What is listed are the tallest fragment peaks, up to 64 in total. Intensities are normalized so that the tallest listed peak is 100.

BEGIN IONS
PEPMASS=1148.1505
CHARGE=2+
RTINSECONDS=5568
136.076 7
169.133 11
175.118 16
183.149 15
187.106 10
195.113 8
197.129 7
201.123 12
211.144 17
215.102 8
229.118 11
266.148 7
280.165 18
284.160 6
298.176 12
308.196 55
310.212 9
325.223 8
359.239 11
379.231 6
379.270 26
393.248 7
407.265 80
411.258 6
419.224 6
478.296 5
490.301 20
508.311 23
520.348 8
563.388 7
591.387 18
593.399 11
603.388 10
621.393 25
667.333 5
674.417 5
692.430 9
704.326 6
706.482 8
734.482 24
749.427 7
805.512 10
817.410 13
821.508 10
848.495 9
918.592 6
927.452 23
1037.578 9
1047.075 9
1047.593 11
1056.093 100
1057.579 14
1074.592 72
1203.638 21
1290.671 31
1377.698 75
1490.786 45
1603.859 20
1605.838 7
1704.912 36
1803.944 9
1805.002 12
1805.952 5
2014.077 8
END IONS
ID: LAPPLVTLLSSEPEVQYVALR 0.99
Modified residues: none
Chemical formula: C106H175N25O31
Calculated monoisotopic mass: 2294.2886 Da
Precursor mass error: -0.9 ppm
Share of listed intensity explained: 72%
From protein: AP complex subunit beta (AP-1-2beta, Q24253)
Protein's organism: Drosophila melanogaster
Residues whose order the peaks leave open: L1-A2, L5-V6, P13-E14, Q16-V18, A19-L20
Assigned peaks: y_19++ (1056.093); internal PPLV (407.265); y_12 (1377.698); y_9 (1074.592); internal PPL (308.196); y_13 (1490.786); y_15 (1704.912); y_11 (1290.671); internal PPLVTL (621.393); internal PPLVT (508.311); y_10 (1203.638); y_14 (1603.859); b_6 (591.387); internal PL (211.144); y_1 (175.118); internal PL-CO (183.149); y_9-NH3 (1057.579); internal VT (201.123); y_19-NH3++ (1047.593); y_3 (359.239); internal EV (229.118); b_8 (805.512); internal PLV (310.212); y_19-H2O++ (1047.075); b_7 (692.430); y_7 (848.495); internal PP (195.113); internal APP (266.148); immonium Y (136.076); a_6 (563.388); y_6 (749.427); internal PLVT (411.258); b_4 (379.231); b_9 (918.592); b_7-H2O (674.417)

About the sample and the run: The sample was sourced from Drosophila melanogaster. Digestion: trypsin. Note that the data were acquired on Q Exactive with HCD fragmentation.